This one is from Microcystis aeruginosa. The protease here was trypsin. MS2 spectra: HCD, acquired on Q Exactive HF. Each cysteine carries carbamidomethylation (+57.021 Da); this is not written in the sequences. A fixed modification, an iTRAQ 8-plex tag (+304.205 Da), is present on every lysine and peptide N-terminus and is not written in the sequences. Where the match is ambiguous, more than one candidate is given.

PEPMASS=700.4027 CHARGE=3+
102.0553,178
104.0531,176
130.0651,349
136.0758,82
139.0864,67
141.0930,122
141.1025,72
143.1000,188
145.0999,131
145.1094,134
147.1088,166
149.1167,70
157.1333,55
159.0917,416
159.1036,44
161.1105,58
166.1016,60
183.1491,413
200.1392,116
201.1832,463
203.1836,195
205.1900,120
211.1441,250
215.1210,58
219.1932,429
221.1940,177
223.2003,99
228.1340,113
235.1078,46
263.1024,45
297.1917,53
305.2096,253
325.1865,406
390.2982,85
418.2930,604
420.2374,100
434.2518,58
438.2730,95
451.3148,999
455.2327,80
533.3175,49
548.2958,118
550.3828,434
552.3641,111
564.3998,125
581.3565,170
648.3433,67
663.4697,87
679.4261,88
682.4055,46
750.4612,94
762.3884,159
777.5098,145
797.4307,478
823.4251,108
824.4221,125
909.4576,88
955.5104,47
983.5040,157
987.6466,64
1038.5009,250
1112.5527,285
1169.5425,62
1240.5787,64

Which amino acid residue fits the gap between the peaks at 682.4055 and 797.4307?
The difference is 115.0252, which corresponds to aspartate (D), residue mass 115.0269.

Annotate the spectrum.
451.3148 [y1 +K], 550.3828 [y2 +V], 663.4697 [y3 +L], 777.5098 [y4 +N], 987.6466 [y6 +PL], 418.2930 [b1 +I], 581.3565 [b2 +Y], 682.4055 [b3 +T], 797.4307 [b4 +D], 983.5040 [b5 +W], 1112.5527 [b6 +E], 390.2982 [a1], 955.5104 [a5], 325.1865 [PLN internal], 102.0553 [imm(E)], 136.0758 [imm(Y)], 159.0917 [imm(W)], 305.2096 [whole tag]

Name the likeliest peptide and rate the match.
IYTDWEPLNLVK (99%)

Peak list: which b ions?
b1, b2, b3, b4, b5 and b6.

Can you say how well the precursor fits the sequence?
Computed m/z 700.4047, giving -2.9 ppm error.

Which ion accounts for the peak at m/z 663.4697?
You are looking at y3 at m/z 663.4697, which corresponds to the last 3 residues (LVK), charge 1+.

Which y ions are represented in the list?
y1, y2, y3, y4 and y6.